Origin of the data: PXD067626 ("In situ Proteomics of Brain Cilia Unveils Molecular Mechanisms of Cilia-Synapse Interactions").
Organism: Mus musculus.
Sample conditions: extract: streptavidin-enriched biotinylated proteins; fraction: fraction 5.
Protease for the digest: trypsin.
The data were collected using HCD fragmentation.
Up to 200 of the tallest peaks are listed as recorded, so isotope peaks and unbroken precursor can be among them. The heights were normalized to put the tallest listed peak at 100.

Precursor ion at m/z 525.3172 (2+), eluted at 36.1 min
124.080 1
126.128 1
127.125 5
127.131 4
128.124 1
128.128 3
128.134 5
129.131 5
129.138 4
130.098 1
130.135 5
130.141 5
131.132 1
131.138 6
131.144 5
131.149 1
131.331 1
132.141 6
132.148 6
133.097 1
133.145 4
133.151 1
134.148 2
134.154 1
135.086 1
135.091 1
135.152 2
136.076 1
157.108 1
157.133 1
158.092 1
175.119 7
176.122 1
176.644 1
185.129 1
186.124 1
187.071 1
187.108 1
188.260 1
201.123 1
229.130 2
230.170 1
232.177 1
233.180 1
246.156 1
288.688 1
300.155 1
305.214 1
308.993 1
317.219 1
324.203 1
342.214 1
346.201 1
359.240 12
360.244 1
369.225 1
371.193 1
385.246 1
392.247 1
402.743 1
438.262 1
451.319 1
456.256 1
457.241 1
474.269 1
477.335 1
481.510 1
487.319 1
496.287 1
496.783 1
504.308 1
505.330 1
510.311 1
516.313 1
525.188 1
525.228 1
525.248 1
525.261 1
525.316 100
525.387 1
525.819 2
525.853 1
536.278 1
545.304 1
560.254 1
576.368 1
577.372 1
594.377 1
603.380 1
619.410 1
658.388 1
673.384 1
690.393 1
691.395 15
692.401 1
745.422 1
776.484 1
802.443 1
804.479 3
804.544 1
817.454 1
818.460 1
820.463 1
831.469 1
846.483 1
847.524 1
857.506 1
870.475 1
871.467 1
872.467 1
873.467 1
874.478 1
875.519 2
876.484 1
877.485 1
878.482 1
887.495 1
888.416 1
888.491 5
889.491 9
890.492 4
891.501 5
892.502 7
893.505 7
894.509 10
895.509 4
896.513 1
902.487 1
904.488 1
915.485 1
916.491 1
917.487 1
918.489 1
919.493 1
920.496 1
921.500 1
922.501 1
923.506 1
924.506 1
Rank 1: [TMTpro]-SLADIAR
Confidence in the match: 0.99
Also possible: n/a
Mods: a TMTpro tag on the N-terminus
Elemental formula: C39[13C]7H81N11[15N]2O14
Monoisotopic mass: 1048.6201 Da
Bonds covered: 6 of 6
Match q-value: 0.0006
Protein's organism: Mus musculus
Order taken from the database: none
Fragment annotation:
525.316	p 2+
691.395	b4
359.240	y3
175.119	y1
132.148	reporter
131.138	reporter
132.141	reporter
130.135	reporter
129.131	reporter
128.134	reporter
130.141	reporter
131.144	reporter
127.125	reporter
127.131	reporter
133.145	reporter
129.138	reporter
128.128	reporter
804.479	b5
525.819	p 2+ 13C
875.519	b6
135.152	reporter
229.130	y2-NH3
134.148	reporter
133.151	reporter
158.092	y1-NH3
516.313	p-H2O 2+
505.330	b2
576.368	b3
392.247	b1
134.154	reporter
246.156	y2
658.388	y6
126.128	reporter
545.304	y5
474.269	y4
305.214	intact tag
342.214	y3-NH3
300.155	LAD internal
692.401	b4 13C
185.129	LA internal
360.244	y3 13C
673.384	b4-H2O
157.108	y1-H2O
776.484	a5
457.241	y4-NH3
157.133	LA-CO internal
128.124	reporter
847.524	a6
187.071	AD internal
131.132	reporter
456.256	y4-H2O
487.319	b2-H2O
477.335	a2
577.372	b3 13C
131.149	reporter
371.193	ADIA internal
857.506	b6-H2O
176.122	y1 13C